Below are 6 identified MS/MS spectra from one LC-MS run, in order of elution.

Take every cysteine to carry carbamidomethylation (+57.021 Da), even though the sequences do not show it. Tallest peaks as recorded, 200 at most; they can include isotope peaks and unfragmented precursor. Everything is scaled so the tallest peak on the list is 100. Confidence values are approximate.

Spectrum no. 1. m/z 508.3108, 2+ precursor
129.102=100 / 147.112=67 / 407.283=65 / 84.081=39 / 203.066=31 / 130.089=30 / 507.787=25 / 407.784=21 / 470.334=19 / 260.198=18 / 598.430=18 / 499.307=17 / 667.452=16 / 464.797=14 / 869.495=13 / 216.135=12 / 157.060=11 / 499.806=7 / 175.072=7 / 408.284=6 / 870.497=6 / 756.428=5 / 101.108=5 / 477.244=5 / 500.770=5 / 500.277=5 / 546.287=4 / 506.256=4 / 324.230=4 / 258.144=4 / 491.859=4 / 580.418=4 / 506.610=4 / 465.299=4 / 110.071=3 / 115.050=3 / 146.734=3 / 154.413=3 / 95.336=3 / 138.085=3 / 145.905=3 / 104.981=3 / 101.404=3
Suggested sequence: SDSKKPLLK
Posterior probability: 90%
Other candidates: n/a
Chemical formula: C45H82N12O14 | Intensity explained: 79%
Peak labels: {"84.08": "immonium K-NH3", "101.11": "immonium K", "129.10": "y1-H2O+", "130.09": "y1-NH3+", "147.11": "y1+", "175.07": "a2+", "203.07": "b2+", "216.14": "SK internal", "260.20": "y2+", "324.23": "PLL internal", "407.28": "y7++", "407.78": "y7++ iso1", "408.28": "y7++ iso2", "464.80": "y8++", "465.30": "y8++ iso1", "470.33": "y4+", "499.31": "p-H2O++", "499.81": "p-H2O++ iso1", "546.29": "b5+", "598.43": "y5+", "756.43": "b7+"}

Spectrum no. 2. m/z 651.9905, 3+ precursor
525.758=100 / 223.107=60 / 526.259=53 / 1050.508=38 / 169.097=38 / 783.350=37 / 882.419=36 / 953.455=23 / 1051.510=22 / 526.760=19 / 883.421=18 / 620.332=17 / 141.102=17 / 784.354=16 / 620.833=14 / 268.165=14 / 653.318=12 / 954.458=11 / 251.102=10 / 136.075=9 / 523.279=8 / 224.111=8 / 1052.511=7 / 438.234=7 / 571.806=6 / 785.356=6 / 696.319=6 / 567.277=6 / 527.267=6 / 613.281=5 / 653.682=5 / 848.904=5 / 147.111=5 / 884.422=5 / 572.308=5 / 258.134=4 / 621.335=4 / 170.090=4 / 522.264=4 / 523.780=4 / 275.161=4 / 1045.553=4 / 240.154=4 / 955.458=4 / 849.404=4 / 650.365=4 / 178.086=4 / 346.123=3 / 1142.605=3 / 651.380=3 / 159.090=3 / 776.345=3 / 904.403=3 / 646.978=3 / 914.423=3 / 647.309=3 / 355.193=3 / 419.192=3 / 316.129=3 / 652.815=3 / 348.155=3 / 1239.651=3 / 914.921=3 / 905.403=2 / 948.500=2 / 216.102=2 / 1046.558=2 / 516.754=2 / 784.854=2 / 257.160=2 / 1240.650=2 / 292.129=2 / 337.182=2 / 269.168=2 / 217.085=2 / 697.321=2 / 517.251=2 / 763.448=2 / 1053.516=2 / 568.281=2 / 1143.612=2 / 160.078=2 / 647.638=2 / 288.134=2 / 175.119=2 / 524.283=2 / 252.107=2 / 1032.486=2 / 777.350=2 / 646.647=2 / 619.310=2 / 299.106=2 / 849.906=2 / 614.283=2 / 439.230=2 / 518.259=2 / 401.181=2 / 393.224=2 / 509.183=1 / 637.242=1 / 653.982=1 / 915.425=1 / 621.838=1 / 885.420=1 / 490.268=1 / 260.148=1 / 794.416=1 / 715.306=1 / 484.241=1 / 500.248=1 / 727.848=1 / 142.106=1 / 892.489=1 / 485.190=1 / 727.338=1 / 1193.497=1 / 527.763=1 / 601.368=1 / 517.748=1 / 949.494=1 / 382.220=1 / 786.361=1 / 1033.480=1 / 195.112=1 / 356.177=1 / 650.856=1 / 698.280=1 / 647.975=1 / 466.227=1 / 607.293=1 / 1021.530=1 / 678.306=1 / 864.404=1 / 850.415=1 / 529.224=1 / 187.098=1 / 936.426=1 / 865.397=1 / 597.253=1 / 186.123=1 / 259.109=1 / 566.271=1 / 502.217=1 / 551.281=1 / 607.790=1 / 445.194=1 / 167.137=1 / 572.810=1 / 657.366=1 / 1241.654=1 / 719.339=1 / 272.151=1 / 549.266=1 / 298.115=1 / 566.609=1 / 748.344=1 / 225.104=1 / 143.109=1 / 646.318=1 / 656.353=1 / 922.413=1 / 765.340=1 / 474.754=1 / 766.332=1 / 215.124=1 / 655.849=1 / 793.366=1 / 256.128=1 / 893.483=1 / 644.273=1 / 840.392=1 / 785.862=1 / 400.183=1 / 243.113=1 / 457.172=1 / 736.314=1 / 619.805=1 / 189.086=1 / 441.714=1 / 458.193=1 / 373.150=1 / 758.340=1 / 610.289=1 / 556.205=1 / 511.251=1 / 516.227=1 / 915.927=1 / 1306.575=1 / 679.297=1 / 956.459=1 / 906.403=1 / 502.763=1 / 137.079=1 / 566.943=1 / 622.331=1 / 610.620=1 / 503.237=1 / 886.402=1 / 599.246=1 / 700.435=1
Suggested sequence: WEGEAAAPPPPGHGQPTVR
Posterior probability: 90%
Other candidates: n/a
Chemical formula: C87H128N26O26 | Intensity explained: 12%
Peak labels: {"159.09": "immonium W", "175.12": "y1+", "257.16": "y2-NH3+", "288.13": "a2+", "298.12": "b2-H2O+", "316.13": "b2+", "373.15": "b3+", "474.75": "y9++", "523.28": "y10++", "523.78": "y10++ iso1", "524.28": "y10++ iso2", "571.81": "y11++", "572.31": "y11++ iso1", "572.81": "y11++ iso2", "620.33": "y12++", "620.83": "y12++ iso1", "621.34": "y12++ iso2", "621.84": "y12++ iso3", "644.27": "b6+", "646.32": "p-NH3+++", "646.65": "p-NH3+++ iso1", "646.98": "p-NH3+++ iso2", "647.31": "p-NH3+++ iso3", "655.85": "y13++", "656.35": "y13++ iso1", "657.37": "y6+", "715.31": "b7+", "948.50": "y9+", "1045.55": "y10+", "1046.56": "y10+ iso1", "1142.61": "y11+", "1143.61": "y11+ iso1", "1239.65": "y12+", "1240.65": "y12+ iso1", "1241.65": "y12+ iso2"}
Probably mixed in: SYPAVSEEYQK (2+, m/z 650.81): y1+ 147.11, b2+ 251.10, b3+ 348.16, b4+ 419.19, y3+ 438.23, b5+ 518.26, y4+ 567.28, y5+ 696.32, y6+ 783.35, y7+ 882.42, y8+ 953.46, y9+ 1050.51

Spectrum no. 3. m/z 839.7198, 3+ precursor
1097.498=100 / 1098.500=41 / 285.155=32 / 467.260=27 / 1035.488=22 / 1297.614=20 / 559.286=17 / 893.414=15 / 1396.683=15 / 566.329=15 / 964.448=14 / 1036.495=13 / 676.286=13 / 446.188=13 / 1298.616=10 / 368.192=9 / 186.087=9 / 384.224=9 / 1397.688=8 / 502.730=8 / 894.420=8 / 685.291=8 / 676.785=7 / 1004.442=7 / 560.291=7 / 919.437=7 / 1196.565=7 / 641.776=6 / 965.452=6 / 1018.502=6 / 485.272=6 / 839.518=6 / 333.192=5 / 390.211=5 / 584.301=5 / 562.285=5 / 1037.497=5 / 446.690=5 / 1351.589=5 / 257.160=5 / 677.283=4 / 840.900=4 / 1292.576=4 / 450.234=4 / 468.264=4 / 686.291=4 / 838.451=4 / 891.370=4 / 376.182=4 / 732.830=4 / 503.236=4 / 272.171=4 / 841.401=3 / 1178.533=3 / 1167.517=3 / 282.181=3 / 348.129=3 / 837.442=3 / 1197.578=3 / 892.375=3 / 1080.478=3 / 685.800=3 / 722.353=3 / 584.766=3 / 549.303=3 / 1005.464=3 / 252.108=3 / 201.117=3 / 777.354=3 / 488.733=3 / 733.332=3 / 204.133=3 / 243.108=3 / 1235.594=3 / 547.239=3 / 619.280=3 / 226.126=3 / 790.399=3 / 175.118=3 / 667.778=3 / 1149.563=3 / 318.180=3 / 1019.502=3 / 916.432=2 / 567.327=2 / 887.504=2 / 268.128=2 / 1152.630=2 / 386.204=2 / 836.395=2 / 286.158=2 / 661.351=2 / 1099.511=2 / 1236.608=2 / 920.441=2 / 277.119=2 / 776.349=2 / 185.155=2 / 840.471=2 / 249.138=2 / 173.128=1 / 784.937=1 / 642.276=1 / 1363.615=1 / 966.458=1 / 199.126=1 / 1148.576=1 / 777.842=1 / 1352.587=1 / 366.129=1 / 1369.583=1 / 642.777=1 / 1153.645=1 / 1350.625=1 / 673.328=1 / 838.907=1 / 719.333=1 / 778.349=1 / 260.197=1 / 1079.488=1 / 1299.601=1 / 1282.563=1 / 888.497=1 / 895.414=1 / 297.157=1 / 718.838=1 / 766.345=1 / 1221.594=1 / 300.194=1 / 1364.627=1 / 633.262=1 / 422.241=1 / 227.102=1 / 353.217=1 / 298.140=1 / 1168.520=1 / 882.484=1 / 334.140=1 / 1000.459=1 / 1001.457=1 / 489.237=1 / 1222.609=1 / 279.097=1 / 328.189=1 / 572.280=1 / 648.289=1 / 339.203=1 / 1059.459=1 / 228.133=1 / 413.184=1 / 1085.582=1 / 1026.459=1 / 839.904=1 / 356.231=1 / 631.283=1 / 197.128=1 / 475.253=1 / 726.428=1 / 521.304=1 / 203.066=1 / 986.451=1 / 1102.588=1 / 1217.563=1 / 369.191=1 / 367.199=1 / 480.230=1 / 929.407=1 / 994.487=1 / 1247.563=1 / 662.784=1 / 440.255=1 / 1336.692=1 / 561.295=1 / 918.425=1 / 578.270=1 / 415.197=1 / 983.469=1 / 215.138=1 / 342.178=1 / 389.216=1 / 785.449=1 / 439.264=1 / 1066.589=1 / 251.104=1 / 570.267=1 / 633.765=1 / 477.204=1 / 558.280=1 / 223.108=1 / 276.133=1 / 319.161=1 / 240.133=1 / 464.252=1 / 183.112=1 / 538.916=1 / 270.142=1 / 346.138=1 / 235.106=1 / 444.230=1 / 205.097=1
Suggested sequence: NHSHATQDLYDSIAAGNYPEWK
Posterior probability: 99%
Other candidates: n/a
Chemical formula: C111H157N31O37 | Intensity explained: 31%
Peak labels: {"223.11": "y3-NH3++", "243.11": "AGN internal", "252.11": "b2+", "333.19": "y2+", "366.13": "YDS internal", "413.18": "PEW internal", "444.23": "y3-H2O+", "446.19": "b8++", "446.69": "b8++ iso1", "502.73": "b9++", "503.24": "b9++ iso1", "547.24": "b5+", "559.29": "y4+", "560.29": "y4+ iso1", "561.30": "y4+ iso2", "633.26": "b11-NH3++", "633.77": "b11-NH3++ iso1", "641.78": "b11++", "642.28": "b11++ iso1", "642.78": "b11++ iso2", "648.29": "b6+", "676.29": "b12-H2O++", "676.79": "b12-H2O++ iso1", "677.28": "b12-H2O++ iso2", "685.29": "b12++", "722.35": "y5+", "732.83": "b13-H2O++", "733.33": "b13-H2O++ iso1", "776.35": "b7+", "777.35": "b14++", "836.40": "y6+", "891.37": "b8+", "892.38": "b8+ iso1", "893.41": "y7+", "894.42": "y7+ iso1", "964.45": "y8+", "965.45": "y8+ iso1", "966.46": "y8+ iso2", "986.45": "b9-H2O+", "1004.44": "b9+", "1035.49": "y9+", "1036.50": "y9+ iso1", "1037.50": "y9+ iso2", "1148.58": "y10+", "1167.52": "b10+", "1168.52": "b10+ iso1", "1235.59": "y11+", "1236.61": "y11+ iso1", "1350.63": "y12+", "1369.58": "b12+"}

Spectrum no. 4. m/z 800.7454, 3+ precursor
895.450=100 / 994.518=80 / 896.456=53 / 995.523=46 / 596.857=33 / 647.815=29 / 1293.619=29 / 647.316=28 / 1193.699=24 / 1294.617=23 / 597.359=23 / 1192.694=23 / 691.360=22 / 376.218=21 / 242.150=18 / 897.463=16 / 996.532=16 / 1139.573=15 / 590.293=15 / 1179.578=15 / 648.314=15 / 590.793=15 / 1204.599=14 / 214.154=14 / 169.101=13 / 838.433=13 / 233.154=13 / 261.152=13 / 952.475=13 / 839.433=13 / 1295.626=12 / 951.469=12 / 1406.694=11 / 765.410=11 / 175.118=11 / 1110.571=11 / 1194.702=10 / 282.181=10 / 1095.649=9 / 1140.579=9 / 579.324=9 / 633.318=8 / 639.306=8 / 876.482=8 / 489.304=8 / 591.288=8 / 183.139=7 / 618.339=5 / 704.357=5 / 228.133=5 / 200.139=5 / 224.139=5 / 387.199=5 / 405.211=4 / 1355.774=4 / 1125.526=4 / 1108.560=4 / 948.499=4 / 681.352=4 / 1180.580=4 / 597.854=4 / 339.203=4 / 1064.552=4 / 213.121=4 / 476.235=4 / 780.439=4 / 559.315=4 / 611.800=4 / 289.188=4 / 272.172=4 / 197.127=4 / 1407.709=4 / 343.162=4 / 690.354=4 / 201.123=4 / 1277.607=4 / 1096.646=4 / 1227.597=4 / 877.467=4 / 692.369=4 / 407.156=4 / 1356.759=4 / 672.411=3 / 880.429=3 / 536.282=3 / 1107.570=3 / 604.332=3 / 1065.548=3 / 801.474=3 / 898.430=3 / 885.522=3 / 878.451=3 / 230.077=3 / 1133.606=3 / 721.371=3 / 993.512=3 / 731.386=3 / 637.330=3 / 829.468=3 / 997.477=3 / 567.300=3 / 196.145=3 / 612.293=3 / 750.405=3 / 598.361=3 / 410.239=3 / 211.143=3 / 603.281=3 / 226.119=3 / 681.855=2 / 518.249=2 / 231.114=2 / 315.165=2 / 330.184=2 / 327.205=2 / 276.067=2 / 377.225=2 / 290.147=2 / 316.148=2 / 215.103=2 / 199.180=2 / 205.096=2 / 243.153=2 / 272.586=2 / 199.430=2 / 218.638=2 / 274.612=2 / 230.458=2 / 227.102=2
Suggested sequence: APIQAHFGELDNIVGFSDISAAK
Posterior probability: 99%
Other candidates: n/a
Chemical formula: C108H166N28O34 | Intensity explained: 62%
Peak labels: {"200.14": "y2-H2O+", "201.12": "y2-NH3+", "205.10": "FG internal", "211.14": "PI internal", "214.15": "IQ-CO internal", "228.13": "NI internal", "230.08": "DN internal", "242.15": "IQ internal", "243.15": "IQ internal iso1", "282.18": "b3+", "289.19": "y3+", "316.15": "SDI internal", "327.21": "NIV internal", "339.20": "PIQ internal", "343.16": "LDN internal", "376.22": "y4+", "377.23": "y4+ iso1", "407.16": "GFSD internal", "410.24": "b4+", "476.24": "b9++", "489.30": "y5+", "590.29": "b11++", "590.79": "b11++ iso1", "604.33": "y6+", "618.34": "b6+", "647.32": "b12++", "647.82": "b12++ iso1", "648.31": "b12++ iso2", "691.36": "y7+", "692.37": "y7+ iso1", "765.41": "b7+", "838.43": "y8+", "839.43": "y8+ iso1", "895.45": "y9+", "896.46": "y9+ iso1", "897.46": "y9+ iso2", "951.47": "b9+", "952.48": "b9+ iso1", "994.52": "y10+", "995.52": "y10+ iso1", "996.53": "y10+ iso2", "1064.55": "b10+", "1065.55": "b10+ iso1", "1107.57": "y21-H2O++", "1179.58": "b11+", "1180.58": "b11+ iso1", "1293.62": "b12+", "1294.62": "b12+ iso1", "1295.63": "b12+ iso2", "1406.69": "b13+", "1407.71": "b13+ iso1"}

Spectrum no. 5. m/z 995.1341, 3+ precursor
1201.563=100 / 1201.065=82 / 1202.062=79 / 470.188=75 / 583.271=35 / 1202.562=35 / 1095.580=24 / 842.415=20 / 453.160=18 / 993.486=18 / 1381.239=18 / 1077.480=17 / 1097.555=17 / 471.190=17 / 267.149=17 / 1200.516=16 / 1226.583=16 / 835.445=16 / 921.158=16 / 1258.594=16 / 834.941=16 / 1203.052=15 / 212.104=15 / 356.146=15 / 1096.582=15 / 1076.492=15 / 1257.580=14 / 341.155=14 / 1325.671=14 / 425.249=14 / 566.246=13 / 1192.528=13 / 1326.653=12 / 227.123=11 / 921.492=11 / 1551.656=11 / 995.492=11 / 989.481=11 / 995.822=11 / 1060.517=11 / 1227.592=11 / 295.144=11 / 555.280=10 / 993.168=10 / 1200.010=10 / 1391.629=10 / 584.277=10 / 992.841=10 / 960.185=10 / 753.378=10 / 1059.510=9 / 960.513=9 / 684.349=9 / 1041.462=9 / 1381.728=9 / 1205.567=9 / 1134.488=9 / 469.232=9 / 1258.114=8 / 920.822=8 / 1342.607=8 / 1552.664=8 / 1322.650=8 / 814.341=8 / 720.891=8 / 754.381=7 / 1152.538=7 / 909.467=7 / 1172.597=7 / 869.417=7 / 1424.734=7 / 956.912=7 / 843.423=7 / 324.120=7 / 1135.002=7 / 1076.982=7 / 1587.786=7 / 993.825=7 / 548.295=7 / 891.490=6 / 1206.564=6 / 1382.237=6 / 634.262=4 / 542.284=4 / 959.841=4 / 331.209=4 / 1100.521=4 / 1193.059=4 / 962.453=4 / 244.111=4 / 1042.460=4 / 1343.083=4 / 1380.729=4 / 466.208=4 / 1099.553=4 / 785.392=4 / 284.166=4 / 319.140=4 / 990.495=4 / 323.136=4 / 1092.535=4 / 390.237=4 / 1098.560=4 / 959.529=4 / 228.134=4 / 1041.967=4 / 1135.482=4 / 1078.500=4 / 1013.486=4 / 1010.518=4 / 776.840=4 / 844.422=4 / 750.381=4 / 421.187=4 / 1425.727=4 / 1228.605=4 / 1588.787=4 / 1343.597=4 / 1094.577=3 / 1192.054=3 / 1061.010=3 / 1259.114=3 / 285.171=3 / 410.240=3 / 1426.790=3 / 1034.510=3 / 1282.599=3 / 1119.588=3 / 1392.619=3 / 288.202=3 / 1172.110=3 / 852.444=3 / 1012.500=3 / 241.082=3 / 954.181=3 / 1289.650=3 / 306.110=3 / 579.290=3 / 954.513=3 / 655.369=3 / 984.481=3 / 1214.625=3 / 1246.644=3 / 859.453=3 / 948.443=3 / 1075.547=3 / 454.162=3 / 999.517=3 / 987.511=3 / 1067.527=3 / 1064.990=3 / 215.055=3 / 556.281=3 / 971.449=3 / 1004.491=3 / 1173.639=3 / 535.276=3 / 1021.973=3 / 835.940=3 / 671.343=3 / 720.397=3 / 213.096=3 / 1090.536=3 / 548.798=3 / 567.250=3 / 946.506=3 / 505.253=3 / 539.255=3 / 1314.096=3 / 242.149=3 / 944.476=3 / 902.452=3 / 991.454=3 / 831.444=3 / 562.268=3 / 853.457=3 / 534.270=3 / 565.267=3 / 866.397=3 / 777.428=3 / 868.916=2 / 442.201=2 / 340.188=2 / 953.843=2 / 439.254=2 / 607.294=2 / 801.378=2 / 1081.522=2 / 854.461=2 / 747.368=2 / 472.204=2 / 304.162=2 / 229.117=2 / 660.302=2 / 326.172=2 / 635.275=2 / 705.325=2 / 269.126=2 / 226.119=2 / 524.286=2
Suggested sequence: NPEEIPWGESGAEYVVESTGVFTDKDK
Posterior probability: 99%
Other candidates: n/a
Chemical formula: C132H195N31O48 | Intensity explained: 46%
Peak labels: {"212.10": "b2+", "229.12": "VE internal", "295.14": "y5-NH3++", "323.14": "b3-H2O+", "324.12": "b3-NH3+", "340.19": "EIP internal", "356.15": "PEE internal", "390.24": "y3+", "453.16": "b4-NH3+", "454.16": "b4-NH3+ iso1", "469.23": "PEEI internal", "470.19": "b4+", "471.19": "b4+ iso1", "505.25": "y4+", "555.28": "a5+", "556.28": "a5+ iso1", "565.27": "b5-H2O+", "566.25": "b5-NH3+", "567.25": "b5-NH3+ iso1", "583.27": "b5+", "584.28": "b5+ iso1", "753.38": "y6+", "754.38": "y6+ iso1", "785.39": "y14-H2O++", "852.44": "y7+", "866.40": "b7+", "909.47": "y8+", "993.49": "y9-NH3+", "1010.52": "y9+", "1021.97": "y19-H2O++", "1059.51": "y20++", "1097.56": "y10+", "1098.56": "y10+ iso1", "1152.54": "y21++", "1192.05": "y22-H2O++", "1192.53": "y22-NH3++", "1201.07": "y22++", "1201.56": "y22++ iso1", "1202.06": "y22++ iso2", "1202.56": "y22++ iso3", "1226.58": "y11+", "1227.59": "y11+ iso1", "1228.61": "y11+ iso2", "1257.58": "y23++", "1325.67": "y12+", "1424.73": "y13+", "1425.73": "y13+ iso1", "1587.79": "y14+", "1588.79": "y14+ iso1"}

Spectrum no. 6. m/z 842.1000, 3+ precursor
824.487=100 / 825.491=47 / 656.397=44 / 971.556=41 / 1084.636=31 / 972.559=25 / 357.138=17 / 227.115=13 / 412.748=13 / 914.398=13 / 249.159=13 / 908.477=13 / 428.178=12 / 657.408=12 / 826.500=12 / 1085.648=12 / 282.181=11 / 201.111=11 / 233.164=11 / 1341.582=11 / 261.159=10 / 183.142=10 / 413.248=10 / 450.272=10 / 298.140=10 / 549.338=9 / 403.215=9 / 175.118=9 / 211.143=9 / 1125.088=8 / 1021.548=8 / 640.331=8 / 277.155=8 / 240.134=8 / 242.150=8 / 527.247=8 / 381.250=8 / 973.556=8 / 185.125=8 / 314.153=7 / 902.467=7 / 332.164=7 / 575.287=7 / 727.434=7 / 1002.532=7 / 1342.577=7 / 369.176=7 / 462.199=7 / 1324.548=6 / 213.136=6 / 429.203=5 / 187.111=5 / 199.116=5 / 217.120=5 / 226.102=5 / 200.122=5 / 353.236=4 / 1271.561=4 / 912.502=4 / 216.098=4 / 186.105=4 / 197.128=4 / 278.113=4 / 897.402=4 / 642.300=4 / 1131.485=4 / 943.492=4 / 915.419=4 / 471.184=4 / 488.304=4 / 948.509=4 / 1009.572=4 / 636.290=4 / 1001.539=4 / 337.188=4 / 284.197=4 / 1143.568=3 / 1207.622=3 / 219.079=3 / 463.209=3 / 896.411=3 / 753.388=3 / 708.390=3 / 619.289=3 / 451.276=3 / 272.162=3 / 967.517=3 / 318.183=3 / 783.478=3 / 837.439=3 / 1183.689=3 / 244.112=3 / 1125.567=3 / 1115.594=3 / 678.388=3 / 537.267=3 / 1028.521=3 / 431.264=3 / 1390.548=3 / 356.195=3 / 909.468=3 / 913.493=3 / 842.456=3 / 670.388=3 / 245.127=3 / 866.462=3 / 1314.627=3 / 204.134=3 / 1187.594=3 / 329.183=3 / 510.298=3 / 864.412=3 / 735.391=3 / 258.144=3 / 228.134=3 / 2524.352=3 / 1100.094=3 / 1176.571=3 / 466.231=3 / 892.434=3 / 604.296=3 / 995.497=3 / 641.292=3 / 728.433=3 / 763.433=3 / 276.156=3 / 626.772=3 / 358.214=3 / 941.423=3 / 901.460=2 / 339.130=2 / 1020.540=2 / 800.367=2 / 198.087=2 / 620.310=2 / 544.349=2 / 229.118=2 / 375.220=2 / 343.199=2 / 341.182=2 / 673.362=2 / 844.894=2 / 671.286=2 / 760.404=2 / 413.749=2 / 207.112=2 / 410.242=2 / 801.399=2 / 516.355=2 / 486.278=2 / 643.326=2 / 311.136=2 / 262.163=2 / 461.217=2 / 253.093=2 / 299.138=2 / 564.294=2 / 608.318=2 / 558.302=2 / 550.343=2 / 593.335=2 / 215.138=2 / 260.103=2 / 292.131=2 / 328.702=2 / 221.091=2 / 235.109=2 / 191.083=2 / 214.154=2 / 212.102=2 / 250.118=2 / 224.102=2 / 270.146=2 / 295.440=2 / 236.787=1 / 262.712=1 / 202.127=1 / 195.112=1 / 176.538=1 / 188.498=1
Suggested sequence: MSIASFYNPGSDAVIFPAPALVEK
Posterior probability: 90%
Other candidates: n/a
Chemical formula: C117H178N26O34S | Intensity explained: 51%
Peak labels: {"191.08": "a2+", "219.08": "b2+", "240.13": "APA internal", "258.14": "y2-H2O+", "272.16": "SIA internal", "276.16": "y2+", "282.18": "PAL internal", "284.20": "AVI internal", "314.15": "b3-H2O+", "328.70": "y6++", "332.16": "b3+", "337.19": "PAPA internal", "357.14": "PGSD internal", "358.21": "IFP internal", "375.22": "y3+", "381.25": "PALV internal", "412.75": "y8++", "413.25": "y8++ iso1", "413.75": "y8++ iso2", "428.18": "PGSDA internal", "431.26": "AVIF internal", "450.27": "PAPAL internal", "451.28": "PAPAL internal iso1", "486.28": "y9++", "488.30": "y4+", "527.25": "PGSDAV internal", "549.34": "PAPALV internal", "550.34": "PAPALV internal iso1", "619.29": "b6-H2O+", "656.40": "y6+", "727.43": "y7+", "728.43": "y7+ iso1", "800.37": "b7+", "824.49": "y8+", "825.49": "y8+ iso1", "826.50": "y8+ iso2", "914.40": "b8+", "971.56": "y9+", "972.56": "y9+ iso1", "973.56": "y9+ iso2", "1084.64": "y10+", "1085.65": "y10+ iso1", "1183.69": "y11+", "1324.55": "b13-NH3+", "1341.58": "b13+", "1342.58": "b13+ iso1"}

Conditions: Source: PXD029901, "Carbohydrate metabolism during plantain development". Organism(s): Musa AAB Group. Lyophilized fruit pulp; phenol extraction with ammonium acetate precipitation; 20 µg protein trypsin digested, C18 spin column cleanup; Ultimate 3000 UPLC with Q Exactive Orbitrap; label-free quantification in Progenesis with Mascot search. Recorded for this sample: material: fruit pulp; extract: phenol extraction, ammonium acetate precipitation, tryptic digest. Peptides were generated by digestion with trypsin. The instrument used was Q Exactive.